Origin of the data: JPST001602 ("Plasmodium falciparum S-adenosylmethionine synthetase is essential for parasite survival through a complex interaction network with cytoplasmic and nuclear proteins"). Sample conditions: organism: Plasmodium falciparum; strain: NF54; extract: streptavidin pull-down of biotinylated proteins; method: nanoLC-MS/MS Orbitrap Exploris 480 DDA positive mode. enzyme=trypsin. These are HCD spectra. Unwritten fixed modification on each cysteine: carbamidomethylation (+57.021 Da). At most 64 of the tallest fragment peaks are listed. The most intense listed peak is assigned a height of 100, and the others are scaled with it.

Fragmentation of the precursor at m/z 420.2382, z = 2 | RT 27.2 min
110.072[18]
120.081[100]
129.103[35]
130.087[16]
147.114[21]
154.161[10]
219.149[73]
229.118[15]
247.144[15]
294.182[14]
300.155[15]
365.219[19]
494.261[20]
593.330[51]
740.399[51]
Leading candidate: VFVEAFK (almost certain)
Share of listed intensity explained: 94%
Bonds covered: 6 of 6
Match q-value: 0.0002
Neutral mass: 838.462 Da
Order taken from the database: none
Identified fragments: 120.081 = imm(F) | 219.149 = a2 | 593.330 = y5 | 740.399 = y6 | 129.103 = y1-H2O | 147.114 = y1 | 494.261 = y4 | 365.219 = y3 | 130.087 = y1-NH3 | 229.118 = int VE | 300.155 = int VEA | 247.144 = b2 | 294.182 = y2